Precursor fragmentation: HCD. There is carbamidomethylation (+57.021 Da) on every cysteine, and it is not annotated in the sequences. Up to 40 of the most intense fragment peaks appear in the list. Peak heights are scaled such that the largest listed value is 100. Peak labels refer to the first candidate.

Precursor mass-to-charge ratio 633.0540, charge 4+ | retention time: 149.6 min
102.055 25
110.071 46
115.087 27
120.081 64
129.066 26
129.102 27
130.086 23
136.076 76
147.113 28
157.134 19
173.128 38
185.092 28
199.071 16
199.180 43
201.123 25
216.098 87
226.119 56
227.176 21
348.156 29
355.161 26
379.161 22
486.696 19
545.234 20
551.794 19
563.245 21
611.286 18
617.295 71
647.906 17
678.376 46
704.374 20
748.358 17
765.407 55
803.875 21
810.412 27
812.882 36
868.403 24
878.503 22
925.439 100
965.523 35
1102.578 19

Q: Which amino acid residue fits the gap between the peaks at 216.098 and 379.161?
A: Gap: 163.063 | Match: tyrosine (Y) | Residue mass: 163.063

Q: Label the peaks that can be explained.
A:
ion	m/z
y(15) 2+	925.439
b(2)	216.098
imm Y	136.076
y(15) 3+	617.295
imm F	120.081
int(PQ)	226.119
y(6)	765.407
imm H	110.071
y(5)	678.376
int(TV-CO)	173.128
y(13) 2+	812.882
y(8)	965.523
y(1)	147.113
int(SP)	185.092
y(1)-H2O	129.102
int(PQE)	355.161
int(TV)	201.123
imm E	102.055
y(14)-NH3 2+	868.403
y(1)-NH3	130.086
b(3)	379.161
y(13)-H2O 2+	803.875
b(5)-H2O	563.245
y(9) 2+	551.794
y(9)	1102.578
y(12) 2+	748.358
b(2)-NH3	199.071

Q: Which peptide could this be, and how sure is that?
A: TNYTTVPQEFMDHSISPFMRK (secure)

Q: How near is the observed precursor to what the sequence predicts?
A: A theoretical m/z of 633.0530 puts the error at +1.6 ppm.

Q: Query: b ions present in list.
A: b2 and b3.

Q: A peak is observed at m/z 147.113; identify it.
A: What appears at m/z 147.113 is y(1), namely the last residue (K), charge 1+.

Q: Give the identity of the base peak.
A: m/z: 925.439 | Ion: y(15) 2+ | Description: the last 15 residues (PQEFMDHSISPFMRK), charge 2+